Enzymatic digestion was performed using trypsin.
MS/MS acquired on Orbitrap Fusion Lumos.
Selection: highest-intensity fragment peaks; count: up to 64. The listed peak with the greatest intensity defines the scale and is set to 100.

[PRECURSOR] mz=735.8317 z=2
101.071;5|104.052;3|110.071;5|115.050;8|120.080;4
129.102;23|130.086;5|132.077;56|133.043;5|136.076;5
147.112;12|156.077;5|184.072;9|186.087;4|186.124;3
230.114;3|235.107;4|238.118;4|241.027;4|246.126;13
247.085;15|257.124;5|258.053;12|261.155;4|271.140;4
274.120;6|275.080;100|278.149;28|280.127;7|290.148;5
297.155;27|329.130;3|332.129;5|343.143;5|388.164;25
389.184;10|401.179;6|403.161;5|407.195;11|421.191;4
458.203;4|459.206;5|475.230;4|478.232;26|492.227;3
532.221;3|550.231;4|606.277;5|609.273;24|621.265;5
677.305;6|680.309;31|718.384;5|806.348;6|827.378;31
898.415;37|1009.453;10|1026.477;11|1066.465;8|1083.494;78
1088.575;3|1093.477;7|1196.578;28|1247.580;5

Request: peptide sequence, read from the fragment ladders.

Neutral mass 1469.649 Da (precursor m/z 735.8317, 2+).

y ladder (C-terminus first), start = water + proton (19.018):
y1 147.112: +128.094 = K
y2 278.149: +131.037 = M
y3 407.195: +129.046 = E
y4 478.232: +71.037 = A
y5 609.273: +131.041 = M
y6 680.309: +71.036 = A
y7 827.378: +147.069 = F
y8 898.415: +71.037 = A
y9 1026.477: +128.062 = Q
y10 1083.494: +57.017 = G
y11 1196.578: +113.084 = L/I
Subtract the last y ion from the whole peptide (MH+): 274.08 = maybe C(+57.02) + N; order not shown

b series | from N-terminus | start H+ (1.007):
b2 275.080: +274.073 = maybe C(+57.02) + N; order not shown
b3 388.164: +113.084 = L/I

These steps get as far as [gap 274.073]LGQAFAMAEMK, leaving the gaps open. L stands for leucine or isoleucine, which have the same mass.

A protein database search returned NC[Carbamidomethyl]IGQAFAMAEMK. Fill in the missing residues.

274.073 = NC[Carbamidomethyl] (calculated 274.074)
Its calculated mass is 1469.647 Da, and the precursor gives 1469.649.

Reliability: 99%
Identified fragments: immonium Q at 101.07; immonium M at 104.05; immonium F at 120.08; y1-H2O at 129.10; y1-NH3 at 130.09; immonium C(cam) at 133.04; y1 at 147.11; internal GQ at 186.09; internal C[Carbamidomethyl]I-CO at 246.13; a2 at 247.09; internal GQA at 257.12; b2-NH3 at 258.05; internal C[Carbamidomethyl]I at 274.12; b2 at 275.08; y2 at 278.15; internal AFA at 290.15; internal MAE at 332.13; b3 at 388.16; y3-H2O at 389.18; internal AMAE at 403.16; y3 at 407.20; internal AFAM at 421.19; y4 at 478.23; y5 at 609.27; y6 at 680.31; y7 at 827.38; y8 at 898.42; y9-NH3 at 1009.45; y9 at 1026.48; y10-NH3 at 1066.47; y10 at 1083.49; y11 at 1196.58